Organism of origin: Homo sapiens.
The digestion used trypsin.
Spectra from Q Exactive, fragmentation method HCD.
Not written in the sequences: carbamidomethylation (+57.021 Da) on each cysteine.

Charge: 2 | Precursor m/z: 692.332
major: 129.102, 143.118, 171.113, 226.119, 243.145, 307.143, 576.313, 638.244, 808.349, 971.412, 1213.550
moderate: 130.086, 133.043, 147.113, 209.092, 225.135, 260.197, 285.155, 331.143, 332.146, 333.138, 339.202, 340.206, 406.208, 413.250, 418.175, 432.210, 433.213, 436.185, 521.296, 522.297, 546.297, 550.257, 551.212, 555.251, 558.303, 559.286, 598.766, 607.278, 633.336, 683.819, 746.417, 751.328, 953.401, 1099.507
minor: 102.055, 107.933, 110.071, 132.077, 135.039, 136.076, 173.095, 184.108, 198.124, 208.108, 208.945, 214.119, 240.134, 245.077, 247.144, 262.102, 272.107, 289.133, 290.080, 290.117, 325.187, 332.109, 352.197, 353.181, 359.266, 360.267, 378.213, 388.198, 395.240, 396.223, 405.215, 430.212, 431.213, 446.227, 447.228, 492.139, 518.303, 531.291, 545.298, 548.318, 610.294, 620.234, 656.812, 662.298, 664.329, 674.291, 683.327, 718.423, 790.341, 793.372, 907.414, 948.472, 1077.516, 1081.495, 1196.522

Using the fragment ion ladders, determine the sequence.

The precursor sits at m/z 692.332 with charge 2+, so the neutral mass is 1382.649 Da.

Here is the y series, read from the C-terminus and starting from water plus a proton (19.018):
y1 147.113: +128.095 = K
y2 307.143: +160.030 = C(+57.02)
y3 436.185: +129.042 = E
y4 551.212: +115.027 = D
y5 638.244: +87.032 = S
y6 751.328: +113.084 = L/I
y7 808.349: +57.021 = G
y8 971.412: +163.063 = Y
y9 1099.507: +128.095 = K
y10 1213.550: +114.043 = N
Going from the last y ion to the whole peptide (MH+): 170.11 = perhaps A + V, or G + L/I (order unknown)

Start at 1.007 (a proton) and follow the b series from the N-terminus:
b2 171.113: +170.106 = perhaps A + V, or G + L/I (order unknown)
b3 285.155: +114.042 = N
b4 413.250: +128.095 = K
b5 576.313: +163.063 = Y
b6 633.336: +57.023 = G
b7 746.417: +113.081 = L/I
b9 948.472: +202.055 = perhaps D + S (order unknown)
b10 1077.516: +129.044 = E
Interval from the last b ion to the full peptide (MH+ less H2O): 288.13 = perhaps C(+57.02) + K (order unknown)

Partial sequence: {170.106}NKYGLSDECK. Read L as L or I.

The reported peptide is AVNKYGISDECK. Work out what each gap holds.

The gap of 170.106 is AV, calculated 170.106.
Total: 1382.650 Da calculated, 1382.649 Da from the precursor.

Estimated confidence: 0.99
Matched peaks: 102.055 [immonium E] | 129.102 [y1-H2O] | 130.086 [y1-NH3] | 133.043 [immonium C(cam)] | 136.076 [immonium Y] | 143.118 [a2] | 147.113 [y1] | 171.113 [b2] | 214.119 [internal VN] | 243.145 [internal NK] | 245.077 [internal DE] | 285.155 [b3] | 289.133 [y2-H2O] | 290.080 [internal EC] | 290.117 [y2-NH3] | 307.143 [y2] | 332.109 [internal SDE] | 395.240 [b4-H2O] | 396.223 [b4-NH3] | 406.208 [internal NKY] | 413.250 [b4] | 418.175 [y3-H2O] | 436.185 [y3] | 492.139 [internal SDEC] | 548.318 [a5] | 550.257 [y9^2] | 551.212 [y4] | 558.303 [b5-H2O] | 559.286 [b5-NH3] | 576.313 [b5] | 598.766 [y10-NH3^2] | 607.278 [y10^2] | 620.234 [y5-H2O] | 633.336 [b6] | 638.244 [y5] | 656.812 [y11^2] | 683.327 [prec-H2O^2] | 683.819 [prec-NH3^2] | 718.423 [a7] | 746.417 [b7] | 751.328 [y6] | 790.341 [y7-H2O] | 808.349 [y7] | 948.472 [b9] | 953.401 [y8-H2O] | 971.412 [y8] | 1077.516 [b10] | 1081.495 [y9-H2O] | 1099.507 [y9] | 1196.522 [y10-NH3] | 1213.550 [y10]